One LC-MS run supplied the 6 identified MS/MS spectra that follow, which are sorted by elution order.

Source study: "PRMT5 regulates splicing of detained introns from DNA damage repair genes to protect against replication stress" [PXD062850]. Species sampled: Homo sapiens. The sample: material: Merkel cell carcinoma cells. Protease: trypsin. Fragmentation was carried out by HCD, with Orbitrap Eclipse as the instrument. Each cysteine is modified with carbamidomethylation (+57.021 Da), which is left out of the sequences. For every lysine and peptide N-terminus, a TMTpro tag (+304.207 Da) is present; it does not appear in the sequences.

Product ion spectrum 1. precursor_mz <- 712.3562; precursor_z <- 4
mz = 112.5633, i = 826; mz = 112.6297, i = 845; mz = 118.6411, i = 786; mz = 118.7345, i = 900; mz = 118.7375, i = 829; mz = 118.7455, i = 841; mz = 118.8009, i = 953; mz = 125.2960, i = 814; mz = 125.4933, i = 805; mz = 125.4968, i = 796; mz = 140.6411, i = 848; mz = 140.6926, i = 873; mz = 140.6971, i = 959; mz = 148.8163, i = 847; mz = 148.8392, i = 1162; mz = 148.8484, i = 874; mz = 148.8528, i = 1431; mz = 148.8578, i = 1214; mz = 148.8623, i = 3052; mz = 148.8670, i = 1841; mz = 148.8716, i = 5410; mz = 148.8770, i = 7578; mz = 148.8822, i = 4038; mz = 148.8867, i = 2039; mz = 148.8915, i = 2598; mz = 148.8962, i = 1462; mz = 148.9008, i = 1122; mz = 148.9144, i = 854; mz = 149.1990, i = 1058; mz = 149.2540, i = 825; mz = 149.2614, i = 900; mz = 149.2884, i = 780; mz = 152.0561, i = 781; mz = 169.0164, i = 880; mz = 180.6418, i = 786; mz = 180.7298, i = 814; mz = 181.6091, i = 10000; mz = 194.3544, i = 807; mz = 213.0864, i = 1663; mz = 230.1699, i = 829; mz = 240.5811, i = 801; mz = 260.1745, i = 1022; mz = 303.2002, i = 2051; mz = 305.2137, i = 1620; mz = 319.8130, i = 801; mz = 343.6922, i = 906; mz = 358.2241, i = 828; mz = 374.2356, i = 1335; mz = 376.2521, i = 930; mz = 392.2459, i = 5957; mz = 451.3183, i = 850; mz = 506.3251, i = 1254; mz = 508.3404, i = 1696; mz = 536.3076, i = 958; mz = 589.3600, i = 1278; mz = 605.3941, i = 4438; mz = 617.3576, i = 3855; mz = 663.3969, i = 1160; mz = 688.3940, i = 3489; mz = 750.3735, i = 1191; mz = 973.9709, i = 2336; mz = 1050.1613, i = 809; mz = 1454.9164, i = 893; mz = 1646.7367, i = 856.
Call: SPQAPDPEEEENRDSQQPGK (confidence 90%)
Fragment matches:
392.2459 → b1
605.3941 → y3
617.3576 → b3
688.3940 → b4
973.9709 → y14(2+)
303.2002 → y3(2+)
508.3404 → y2
305.2137 → tag ion
589.3600 → a3
451.3183 → y1

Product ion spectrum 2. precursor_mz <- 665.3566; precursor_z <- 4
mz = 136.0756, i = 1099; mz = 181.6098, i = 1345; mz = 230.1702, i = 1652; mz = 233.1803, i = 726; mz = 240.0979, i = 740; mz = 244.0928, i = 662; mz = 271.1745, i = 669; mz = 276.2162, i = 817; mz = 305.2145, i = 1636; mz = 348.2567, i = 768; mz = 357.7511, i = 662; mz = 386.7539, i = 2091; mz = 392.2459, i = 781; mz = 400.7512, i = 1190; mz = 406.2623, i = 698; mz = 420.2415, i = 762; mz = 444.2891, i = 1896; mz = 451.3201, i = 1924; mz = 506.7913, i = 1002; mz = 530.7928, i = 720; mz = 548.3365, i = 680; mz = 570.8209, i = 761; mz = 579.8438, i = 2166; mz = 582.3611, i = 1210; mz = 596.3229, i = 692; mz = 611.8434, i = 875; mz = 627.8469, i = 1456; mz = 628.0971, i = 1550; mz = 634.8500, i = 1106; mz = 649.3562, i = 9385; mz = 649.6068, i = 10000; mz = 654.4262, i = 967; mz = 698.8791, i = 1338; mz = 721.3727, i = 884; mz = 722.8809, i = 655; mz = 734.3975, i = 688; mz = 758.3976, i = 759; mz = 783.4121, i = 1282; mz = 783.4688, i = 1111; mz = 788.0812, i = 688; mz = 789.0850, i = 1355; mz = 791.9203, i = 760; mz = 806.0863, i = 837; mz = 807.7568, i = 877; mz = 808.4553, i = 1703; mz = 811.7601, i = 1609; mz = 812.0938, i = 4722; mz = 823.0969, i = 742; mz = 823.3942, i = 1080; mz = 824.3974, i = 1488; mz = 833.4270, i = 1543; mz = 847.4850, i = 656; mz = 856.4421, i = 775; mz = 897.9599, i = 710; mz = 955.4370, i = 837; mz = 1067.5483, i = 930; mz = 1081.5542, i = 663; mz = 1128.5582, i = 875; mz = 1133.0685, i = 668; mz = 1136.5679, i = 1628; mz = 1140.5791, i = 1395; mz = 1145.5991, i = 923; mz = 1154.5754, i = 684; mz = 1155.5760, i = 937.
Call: RPLEM(+15.99)EQQQAYRPEMK (confidence 85%); RPLEMEQQQAYRPEM(+15.99)K (confidence 5%)
Fragment matches (first sequence):
649.6068 → parent-CH4SO(4+) M+1
649.3562 → parent-CH4SO(4+)
451.3201 → y1
808.4553 → y4
305.2145 → tag ion
783.4121 → y10-NH3(2+)
582.3611 → y2
400.7512 → b4(2+)
783.4688 → b4-NH3
136.0756 → imm(Y)
654.4262 → b3-NH3
856.4421 → y11(2+)
791.9203 → y10(2+)
271.1745 → b2-NH3(2+)

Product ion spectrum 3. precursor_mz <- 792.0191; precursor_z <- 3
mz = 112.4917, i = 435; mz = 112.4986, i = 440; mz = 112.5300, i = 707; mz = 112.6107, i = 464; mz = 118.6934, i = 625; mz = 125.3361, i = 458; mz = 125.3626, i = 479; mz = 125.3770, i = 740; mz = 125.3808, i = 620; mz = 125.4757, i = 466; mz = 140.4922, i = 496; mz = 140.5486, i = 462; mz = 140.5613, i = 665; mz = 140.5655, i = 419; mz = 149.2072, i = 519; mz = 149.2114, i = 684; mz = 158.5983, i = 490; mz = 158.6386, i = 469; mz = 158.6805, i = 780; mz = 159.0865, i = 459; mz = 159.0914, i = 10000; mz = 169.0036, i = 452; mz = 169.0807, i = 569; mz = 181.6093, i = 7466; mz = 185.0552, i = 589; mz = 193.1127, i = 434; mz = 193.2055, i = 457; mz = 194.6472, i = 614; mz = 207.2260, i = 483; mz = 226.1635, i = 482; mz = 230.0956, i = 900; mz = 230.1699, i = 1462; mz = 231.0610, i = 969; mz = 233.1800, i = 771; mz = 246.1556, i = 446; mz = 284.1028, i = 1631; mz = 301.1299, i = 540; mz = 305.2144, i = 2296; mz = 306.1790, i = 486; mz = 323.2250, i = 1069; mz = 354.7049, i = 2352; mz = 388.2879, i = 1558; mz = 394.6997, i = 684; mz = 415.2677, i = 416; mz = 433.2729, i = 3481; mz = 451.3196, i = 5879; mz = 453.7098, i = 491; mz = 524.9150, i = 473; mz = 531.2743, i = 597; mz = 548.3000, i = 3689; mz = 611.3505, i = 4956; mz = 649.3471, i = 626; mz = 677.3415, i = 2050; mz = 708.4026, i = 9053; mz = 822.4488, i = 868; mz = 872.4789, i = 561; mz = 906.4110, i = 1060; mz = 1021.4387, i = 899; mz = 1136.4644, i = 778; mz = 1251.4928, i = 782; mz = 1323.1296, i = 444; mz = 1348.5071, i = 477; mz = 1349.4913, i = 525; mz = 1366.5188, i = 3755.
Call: QDENDDDDDWNPCK (confidence 99%)
Fragment matches:
159.0914 → imm(W)
708.4026 → y3
451.3196 → y1
611.3505 → y2
1366.5188 → b9
548.3000 → b2
433.2729 → b1
354.7049 → y3(2+)
305.2144 → tag ion
677.3415 → b3
906.4110 → b5
231.0610 → internal DD
1021.4387 → b6
822.4488 → y4
1251.4928 → b8
1136.4644 → b7
649.3471 → a3
531.2743 → b2-NH3
301.1299 → internal WN
1349.4913 → b9-NH3
306.1790 → y2(2+)
226.1635 → y1(2+)
1348.5071 → b9-H2O

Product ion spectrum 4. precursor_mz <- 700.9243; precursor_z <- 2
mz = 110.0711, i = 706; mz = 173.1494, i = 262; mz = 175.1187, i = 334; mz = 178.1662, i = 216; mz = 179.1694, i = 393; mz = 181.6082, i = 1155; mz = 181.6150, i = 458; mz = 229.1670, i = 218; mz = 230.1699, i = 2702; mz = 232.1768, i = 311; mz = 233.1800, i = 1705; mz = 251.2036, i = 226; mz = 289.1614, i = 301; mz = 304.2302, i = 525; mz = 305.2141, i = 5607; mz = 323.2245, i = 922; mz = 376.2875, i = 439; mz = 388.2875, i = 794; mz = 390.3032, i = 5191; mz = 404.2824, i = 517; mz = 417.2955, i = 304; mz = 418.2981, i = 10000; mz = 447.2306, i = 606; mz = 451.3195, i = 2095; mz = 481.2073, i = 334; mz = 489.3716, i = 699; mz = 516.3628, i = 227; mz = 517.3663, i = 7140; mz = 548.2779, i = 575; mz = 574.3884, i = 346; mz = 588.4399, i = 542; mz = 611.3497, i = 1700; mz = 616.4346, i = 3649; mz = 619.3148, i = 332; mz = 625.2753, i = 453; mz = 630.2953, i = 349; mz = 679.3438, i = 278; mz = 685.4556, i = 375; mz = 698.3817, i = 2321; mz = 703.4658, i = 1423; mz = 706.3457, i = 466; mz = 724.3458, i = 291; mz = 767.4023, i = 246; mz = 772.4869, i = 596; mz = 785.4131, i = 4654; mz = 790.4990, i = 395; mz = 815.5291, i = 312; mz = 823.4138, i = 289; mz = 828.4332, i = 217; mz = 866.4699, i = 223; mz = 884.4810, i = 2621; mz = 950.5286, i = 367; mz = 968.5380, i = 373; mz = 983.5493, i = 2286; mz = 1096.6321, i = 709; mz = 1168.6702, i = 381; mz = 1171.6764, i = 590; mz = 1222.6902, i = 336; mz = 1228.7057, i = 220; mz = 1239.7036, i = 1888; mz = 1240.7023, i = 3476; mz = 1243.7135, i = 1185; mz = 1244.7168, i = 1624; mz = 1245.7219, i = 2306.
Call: IVVSSCK (confidence 99%)
Fragment matches:
418.2981 → b1
517.3663 → b2
305.2141 → tag ion
390.3032 → a1
785.4131 → y4
616.4346 → b3
884.4810 → y5
698.3817 → y3
983.5493 → y6
451.3195 → y1
611.3497 → y2
703.4658 → b4
489.3716 → a2
772.4869 → b5-H2O
588.4399 → a3
790.4990 → b5
685.4556 → b4-H2O
950.5286 → b6
767.4023 → y4-H2O
866.4699 → y5-H2O

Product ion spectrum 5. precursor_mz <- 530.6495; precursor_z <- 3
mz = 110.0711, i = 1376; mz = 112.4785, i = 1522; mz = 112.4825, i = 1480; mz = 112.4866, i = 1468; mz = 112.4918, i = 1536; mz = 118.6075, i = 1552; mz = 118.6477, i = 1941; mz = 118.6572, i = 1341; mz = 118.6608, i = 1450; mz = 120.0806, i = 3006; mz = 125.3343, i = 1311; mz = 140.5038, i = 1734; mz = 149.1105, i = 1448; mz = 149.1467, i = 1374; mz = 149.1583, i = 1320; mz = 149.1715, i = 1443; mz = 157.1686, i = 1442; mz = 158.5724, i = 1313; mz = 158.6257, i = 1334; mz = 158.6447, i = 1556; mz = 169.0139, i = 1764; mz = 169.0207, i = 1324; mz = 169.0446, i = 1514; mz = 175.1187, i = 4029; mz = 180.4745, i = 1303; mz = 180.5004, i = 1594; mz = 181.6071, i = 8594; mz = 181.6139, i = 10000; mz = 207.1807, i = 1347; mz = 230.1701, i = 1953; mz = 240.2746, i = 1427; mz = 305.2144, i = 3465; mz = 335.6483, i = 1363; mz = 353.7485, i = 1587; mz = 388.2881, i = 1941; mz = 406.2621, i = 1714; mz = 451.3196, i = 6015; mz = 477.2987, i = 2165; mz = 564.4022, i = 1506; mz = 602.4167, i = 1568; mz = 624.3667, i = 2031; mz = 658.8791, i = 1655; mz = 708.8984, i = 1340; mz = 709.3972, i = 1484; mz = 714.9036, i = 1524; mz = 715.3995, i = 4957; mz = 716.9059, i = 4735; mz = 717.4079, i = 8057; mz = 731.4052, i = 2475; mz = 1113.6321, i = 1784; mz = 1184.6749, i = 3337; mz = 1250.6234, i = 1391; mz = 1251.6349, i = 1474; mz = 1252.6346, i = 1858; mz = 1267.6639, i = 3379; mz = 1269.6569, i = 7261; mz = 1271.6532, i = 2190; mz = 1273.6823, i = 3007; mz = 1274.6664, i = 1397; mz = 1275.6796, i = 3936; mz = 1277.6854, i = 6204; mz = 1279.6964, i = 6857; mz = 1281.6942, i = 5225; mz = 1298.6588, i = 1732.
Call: TAFMEKVR (confidence 90%)
Fragment matches:
175.1187 → y1
305.2144 → tag ion
1184.6749 → y7
120.0806 → imm(F)
477.2987 → b2
624.3667 → b3
1113.6321 → y6
406.2621 → b1
658.8791 → b6(2+)
353.7485 → y3(2+)

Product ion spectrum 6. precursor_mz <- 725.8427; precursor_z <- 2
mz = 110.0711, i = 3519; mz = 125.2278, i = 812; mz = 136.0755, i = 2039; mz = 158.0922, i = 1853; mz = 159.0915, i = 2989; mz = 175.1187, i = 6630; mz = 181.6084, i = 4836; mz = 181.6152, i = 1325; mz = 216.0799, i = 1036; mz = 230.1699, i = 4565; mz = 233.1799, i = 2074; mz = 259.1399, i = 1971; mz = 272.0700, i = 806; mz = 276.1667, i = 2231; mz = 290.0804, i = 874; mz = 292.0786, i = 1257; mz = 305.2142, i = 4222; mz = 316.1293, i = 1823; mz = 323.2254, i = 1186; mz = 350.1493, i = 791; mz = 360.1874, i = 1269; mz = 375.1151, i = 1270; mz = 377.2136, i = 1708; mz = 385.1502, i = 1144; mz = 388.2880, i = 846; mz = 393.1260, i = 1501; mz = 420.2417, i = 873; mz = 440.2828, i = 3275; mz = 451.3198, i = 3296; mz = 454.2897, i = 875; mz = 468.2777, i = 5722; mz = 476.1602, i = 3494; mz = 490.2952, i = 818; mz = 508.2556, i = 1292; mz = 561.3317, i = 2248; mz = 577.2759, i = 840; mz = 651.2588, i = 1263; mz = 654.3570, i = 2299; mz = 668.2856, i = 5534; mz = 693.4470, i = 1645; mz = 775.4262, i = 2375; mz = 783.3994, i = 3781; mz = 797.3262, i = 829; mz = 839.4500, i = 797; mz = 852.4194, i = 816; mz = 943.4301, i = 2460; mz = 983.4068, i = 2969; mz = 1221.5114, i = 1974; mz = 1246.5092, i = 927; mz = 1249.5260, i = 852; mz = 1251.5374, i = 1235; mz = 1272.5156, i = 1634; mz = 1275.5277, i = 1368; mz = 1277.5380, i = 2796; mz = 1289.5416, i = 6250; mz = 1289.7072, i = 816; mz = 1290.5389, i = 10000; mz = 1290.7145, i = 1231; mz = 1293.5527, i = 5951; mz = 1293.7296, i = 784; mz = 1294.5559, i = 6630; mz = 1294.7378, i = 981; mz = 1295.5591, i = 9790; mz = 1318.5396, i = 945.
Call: YWECMTTR (confidence 99%)
Fragment matches:
175.1187 → y1
468.2777 → b1
668.2856 → y5
305.2142 → tag ion
783.3994 → b3
476.1602 → internal WEC
440.2828 → a1
159.0915 → imm(W)
983.4068 → y7
943.4301 → b4
654.3570 → b2
276.1667 → y2
136.0755 → imm(Y)
259.1399 → y2-NH3
158.0922 → y1-NH3
377.2136 → y3
393.1260 → internal CMT
508.2556 → y4
375.1151 → internal CMT-H2O
360.1874 → y3-NH3
651.2588 → y5-NH3
797.3262 → y6